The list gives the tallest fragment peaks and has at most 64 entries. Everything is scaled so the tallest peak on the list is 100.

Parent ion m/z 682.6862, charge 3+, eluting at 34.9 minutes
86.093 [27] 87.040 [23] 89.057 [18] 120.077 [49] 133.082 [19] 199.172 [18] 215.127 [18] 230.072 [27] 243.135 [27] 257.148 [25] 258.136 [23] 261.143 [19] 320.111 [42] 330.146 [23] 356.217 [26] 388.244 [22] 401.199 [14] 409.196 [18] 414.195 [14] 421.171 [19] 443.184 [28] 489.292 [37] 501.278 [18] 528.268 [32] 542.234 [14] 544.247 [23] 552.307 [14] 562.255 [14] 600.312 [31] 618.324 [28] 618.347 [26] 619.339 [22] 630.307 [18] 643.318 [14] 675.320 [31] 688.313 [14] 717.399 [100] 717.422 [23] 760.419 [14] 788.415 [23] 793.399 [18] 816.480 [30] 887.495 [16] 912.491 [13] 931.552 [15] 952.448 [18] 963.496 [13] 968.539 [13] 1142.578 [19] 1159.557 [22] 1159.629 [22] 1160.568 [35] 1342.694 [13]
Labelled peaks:
388.244,y3 +IQK
489.292,y4 +T
618.347,y5 +E
717.422,y6 +V
816.480,y7 +V
1159.629,y10 +NDN
562.255,b5
675.320,b6 +L
788.415,b7 +L
887.495,b8 +V
258.136,y2-NH3
600.312,y5-H2O
912.491,y8-H2O
1142.578,y10-NH3
544.247,b5-H2O
760.419,a7
356.217,internal-LEL
443.184,internal-VNDN
86.093,immonium L/I
Top candidate: GDFLELLVNDNVVETIQK (99%)
Theoretical neutral mass: 2045.0681 Da
Share of listed intensity explained: 36%
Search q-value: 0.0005
Residues the ladder does not order: G1-E5, N9-N11, I16-K18

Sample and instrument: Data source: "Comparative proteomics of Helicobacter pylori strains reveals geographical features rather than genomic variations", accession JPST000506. Sample conditions: organism: Helicobacter pylori. The digest was prepared with trypsin.